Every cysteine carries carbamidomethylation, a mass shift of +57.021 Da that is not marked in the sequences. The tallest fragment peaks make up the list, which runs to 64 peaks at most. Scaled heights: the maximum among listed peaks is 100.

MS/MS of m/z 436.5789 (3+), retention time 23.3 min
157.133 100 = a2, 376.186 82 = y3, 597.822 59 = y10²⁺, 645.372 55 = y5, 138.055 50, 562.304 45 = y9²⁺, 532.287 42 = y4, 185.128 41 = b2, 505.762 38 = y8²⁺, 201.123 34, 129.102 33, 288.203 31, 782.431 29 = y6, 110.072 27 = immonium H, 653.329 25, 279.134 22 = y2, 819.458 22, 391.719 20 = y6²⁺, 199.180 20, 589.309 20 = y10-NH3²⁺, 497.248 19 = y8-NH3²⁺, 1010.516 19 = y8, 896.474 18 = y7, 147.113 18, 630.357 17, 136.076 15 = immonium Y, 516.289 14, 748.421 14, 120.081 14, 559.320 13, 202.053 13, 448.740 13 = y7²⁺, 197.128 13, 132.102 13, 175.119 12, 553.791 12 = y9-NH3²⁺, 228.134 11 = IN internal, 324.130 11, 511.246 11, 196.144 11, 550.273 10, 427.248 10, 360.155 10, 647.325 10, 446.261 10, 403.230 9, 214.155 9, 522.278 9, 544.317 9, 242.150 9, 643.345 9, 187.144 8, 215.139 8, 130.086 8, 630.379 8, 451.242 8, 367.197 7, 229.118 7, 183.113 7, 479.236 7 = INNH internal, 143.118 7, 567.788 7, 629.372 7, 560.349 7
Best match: LAINNHLRPPY (confident)
Mass error: +0.2 ppm
From protein: Novel lipoprotein homolog (nlpD, Q9S4T2)
Location: 67-77
Taxon: Legionella pneumophila
Observed mass: 1306.715 Da
Peptide ends: one end was not made by the enzyme

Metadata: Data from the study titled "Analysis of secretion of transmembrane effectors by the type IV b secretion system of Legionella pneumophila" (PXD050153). organism=Legionella pneumophila. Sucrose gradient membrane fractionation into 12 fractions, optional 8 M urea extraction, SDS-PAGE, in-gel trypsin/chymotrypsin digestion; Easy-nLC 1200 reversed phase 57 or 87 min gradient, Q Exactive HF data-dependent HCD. The digestion used trypsin. Frag. method: HCD.